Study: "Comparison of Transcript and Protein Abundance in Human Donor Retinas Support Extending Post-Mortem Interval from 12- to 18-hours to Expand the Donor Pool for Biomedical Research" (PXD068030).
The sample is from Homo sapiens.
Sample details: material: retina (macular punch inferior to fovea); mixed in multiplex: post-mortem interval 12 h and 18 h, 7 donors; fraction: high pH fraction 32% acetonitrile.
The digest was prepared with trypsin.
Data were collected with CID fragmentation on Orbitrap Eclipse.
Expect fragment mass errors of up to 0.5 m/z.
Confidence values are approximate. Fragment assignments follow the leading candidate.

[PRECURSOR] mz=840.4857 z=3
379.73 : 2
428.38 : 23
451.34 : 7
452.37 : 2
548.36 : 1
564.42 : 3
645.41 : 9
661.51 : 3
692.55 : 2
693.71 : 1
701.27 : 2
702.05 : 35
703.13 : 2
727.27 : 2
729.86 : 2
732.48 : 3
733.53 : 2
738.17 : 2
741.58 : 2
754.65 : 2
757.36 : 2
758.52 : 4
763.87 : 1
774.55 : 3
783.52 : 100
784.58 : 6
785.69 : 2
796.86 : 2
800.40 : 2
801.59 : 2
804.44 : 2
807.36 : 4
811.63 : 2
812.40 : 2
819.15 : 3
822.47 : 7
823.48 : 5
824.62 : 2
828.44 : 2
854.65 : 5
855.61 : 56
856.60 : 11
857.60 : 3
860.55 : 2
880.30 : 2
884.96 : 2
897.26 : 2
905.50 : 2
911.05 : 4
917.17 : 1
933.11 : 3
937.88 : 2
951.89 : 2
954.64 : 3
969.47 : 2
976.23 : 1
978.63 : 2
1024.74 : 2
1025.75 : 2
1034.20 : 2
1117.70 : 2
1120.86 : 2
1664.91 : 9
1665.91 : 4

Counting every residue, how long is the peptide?
The peptide has 17 residues.

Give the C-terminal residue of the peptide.
Residue: lysine (K).

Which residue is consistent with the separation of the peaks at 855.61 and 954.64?
Here the gap is 99.03, a match for valine (V) with its residue mass of 99.07.

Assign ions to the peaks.
y4++ (379.73) | y5++ (428.38) | y1 (451.34) | y1 13C (452.37) | y2 (564.42) | b9++ (645.41) | y3 (661.51) | b10++ (702.05) | b4 (732.48) | b4 13C (733.53) | y4-NH3 (741.58) | y4 (758.52) | b11-H2O++ (774.55) | b11++ (783.52) | y5 (855.61) | y5 13C (856.60) | y6 (954.64) | b15-H2O++ (969.47) | b12 (1664.91) | b12 13C (1665.91)

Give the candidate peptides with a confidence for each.
(+304.21)-GC(+57.02)PLSLEDLLYVPPPLK(+304.21)
Confidence: 0.99

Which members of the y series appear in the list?
y1, y2, y3, y4, y5 and y6.

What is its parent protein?
Calmodulin-regulated spectrin-associated protein 3 (CAMSAP3, Q9P1Y5), residues 284 to 300.

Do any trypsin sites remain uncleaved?
None were missed.

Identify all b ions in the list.
b4, b9, b10, b11 and b12.